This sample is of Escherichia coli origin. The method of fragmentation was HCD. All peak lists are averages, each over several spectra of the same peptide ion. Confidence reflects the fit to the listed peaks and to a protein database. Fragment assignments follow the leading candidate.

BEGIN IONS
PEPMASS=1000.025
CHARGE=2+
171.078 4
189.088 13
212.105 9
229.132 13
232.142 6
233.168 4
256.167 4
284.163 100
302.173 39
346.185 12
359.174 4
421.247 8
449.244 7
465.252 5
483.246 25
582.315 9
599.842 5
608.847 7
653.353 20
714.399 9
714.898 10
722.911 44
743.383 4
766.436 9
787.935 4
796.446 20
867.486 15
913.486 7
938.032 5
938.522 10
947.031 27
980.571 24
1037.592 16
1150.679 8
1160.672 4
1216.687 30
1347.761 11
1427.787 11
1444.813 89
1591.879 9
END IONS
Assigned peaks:
- y2+, 232.142
- y3+, 346.185
- y4+, 483.246
- y5+, 582.315
- y6+, 653.353
- y7+, 766.436
- y8+, 867.486
- y9+, 980.571
- y10+, 1037.592
- y11+, 1150.679
- y13-CH4SO+, 1347.761
- y14-CH4SO+, 1444.813
- y15-CH4SO+, 1591.879
- int FPN, 359.174
Best match: ST[Acetyl]IFPNM[Oxidation]IGLTIAVHNGR (confidence 98%)
Formula: C88H143N25O26S; Monoisotopic mass: 1998.0357 Da; Explained intensity: 39%; Bond coverage: 10 of 17